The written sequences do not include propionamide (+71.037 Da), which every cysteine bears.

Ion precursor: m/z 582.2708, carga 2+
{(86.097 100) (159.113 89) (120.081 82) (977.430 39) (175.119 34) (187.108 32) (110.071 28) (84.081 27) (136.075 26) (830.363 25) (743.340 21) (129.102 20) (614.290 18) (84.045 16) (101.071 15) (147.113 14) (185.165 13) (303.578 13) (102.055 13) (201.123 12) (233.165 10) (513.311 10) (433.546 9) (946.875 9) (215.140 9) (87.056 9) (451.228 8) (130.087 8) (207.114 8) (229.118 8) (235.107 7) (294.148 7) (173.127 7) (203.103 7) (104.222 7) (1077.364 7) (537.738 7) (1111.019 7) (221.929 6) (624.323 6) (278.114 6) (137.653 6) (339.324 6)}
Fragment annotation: 175.119 y1, 451.228 y3, 614.290 y4, 743.340 y5, 830.363 y6, 977.430 y7, 187.108 b2, 159.113 a2, 207.114 internal FS-CO, 235.107 internal FS, 84.045 imm. E-H2O, 102.055 imm. E, 120.081 imm. F, 136.075 imm. Y
Assignment: SVFSEYFER
Estimated confidence: confident, 99%
Modifications: none
Calculated monoisotopic mass: 1162.5295 Da
Precursor error: -2.1 ppm
Neutral mass: 1162.527 Da
Residues whose order the peaks leave open: S1-V2, F7-E8

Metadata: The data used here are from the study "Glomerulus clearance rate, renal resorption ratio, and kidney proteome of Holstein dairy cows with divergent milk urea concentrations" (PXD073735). This one is from Bos taurus. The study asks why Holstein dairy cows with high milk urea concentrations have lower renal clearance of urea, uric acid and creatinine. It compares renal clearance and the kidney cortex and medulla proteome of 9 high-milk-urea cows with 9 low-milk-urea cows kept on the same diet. Sample details: strain: German Holstein; material: kidney cortex and medulla; medium: total mixed ration, 15% crude protein. The protease here was trypsin. Note that the instrument was Q Exactive HF.